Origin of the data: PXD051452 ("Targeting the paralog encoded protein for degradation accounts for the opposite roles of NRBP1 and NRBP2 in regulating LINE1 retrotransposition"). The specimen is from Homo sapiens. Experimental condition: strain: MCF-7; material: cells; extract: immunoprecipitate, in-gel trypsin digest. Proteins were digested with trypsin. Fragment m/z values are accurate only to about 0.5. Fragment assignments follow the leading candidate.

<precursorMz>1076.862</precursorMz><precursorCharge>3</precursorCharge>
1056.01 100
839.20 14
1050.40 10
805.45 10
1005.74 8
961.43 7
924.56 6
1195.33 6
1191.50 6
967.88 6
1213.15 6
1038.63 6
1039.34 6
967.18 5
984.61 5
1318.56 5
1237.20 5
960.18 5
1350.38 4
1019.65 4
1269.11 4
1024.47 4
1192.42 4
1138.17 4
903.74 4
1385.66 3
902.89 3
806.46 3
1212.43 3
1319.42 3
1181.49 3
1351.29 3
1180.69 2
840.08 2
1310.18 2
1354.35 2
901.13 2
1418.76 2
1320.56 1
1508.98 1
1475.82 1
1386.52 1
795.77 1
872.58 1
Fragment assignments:
mz,ion
805.45,y6+
1191.50,y10+
839.20,y14++
960.18,y16++ +LE
1024.47,y17++ +E
1138.17,y19++ +KV
1195.33,y20++ +N
1350.38,y22++ +YM(ox)
1385.66,y23++ +A
1181.49,b10+
1019.65,b17++
806.46,y6+ iso1
1192.42,y10+ iso1
Best hit: DVDEAYM(ox)NKVELESRLEGLTDE(me)INFLR (confidence 80%)
Precursor neutral mass: 3227.564 Da